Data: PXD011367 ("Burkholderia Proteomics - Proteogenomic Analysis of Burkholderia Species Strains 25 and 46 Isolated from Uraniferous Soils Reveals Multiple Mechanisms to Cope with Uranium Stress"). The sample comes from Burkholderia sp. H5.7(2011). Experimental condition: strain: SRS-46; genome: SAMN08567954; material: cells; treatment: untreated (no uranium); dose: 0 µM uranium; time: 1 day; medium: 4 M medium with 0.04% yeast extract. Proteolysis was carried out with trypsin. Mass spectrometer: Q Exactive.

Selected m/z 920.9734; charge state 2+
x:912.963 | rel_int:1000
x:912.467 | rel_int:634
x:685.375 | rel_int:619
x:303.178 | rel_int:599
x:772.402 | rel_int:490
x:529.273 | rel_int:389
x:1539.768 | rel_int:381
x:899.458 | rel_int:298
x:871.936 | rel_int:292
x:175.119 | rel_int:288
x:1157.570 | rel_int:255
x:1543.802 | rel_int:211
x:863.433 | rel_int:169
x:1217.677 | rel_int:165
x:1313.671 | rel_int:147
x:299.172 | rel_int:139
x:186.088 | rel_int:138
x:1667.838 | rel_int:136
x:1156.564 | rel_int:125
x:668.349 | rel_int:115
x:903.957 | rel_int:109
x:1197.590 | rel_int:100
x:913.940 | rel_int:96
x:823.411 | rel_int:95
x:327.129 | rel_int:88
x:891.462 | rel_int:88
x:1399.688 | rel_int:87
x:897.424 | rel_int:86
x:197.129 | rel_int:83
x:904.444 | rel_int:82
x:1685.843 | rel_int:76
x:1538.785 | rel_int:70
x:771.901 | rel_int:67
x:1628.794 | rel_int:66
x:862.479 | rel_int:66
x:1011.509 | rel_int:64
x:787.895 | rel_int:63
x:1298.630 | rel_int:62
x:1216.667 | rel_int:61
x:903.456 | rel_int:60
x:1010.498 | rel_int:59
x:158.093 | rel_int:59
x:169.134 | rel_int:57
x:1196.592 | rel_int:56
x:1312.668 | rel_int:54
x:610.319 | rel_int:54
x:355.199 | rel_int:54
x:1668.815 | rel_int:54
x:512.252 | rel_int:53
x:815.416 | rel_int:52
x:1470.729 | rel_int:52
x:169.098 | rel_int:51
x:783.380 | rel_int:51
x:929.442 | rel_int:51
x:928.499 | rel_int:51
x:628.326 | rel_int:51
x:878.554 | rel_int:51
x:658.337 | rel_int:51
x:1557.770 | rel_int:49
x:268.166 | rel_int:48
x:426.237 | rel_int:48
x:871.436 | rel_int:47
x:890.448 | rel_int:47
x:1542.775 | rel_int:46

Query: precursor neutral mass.
1839.932 Da, found by subtracting 1.00728 from the m/z and multiplying the difference by 2.

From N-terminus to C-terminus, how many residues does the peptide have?
The peptide is 16 residues long.

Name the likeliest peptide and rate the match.
- VPASATTWLNDRPEQR: almost certain

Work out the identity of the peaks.
  158.093 y1-NH3
  169.134 a2
  175.119 y1
  197.129 b2
  268.166 b3
  303.178 y2
  355.199 b4
  426.237 b5
  512.252 y4-NH3
  529.273 y4
  610.319 b7-H2O
  628.326 b7
  668.349 y5-NH3
  685.375 y5
  783.380 y6-NH3
  871.436 y15++
  897.424 y7-NH3
  1010.498 y8-NH3
  1011.509 y8-NH3 13C
  1156.564 b11
  1196.592 y9-NH3
  1312.668 b12

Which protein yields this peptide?
Dihydrolipoyllysine-residue succinyltransferase component of 2-oxoglutarate dehydrogenase complex (C5615_30890, A0A2S8IBQ5, Burkholderia cepacia), residues 182 to 197 (not unique: other genes encoding it, 11).

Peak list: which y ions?
y1, y2, y4, y5 and y15.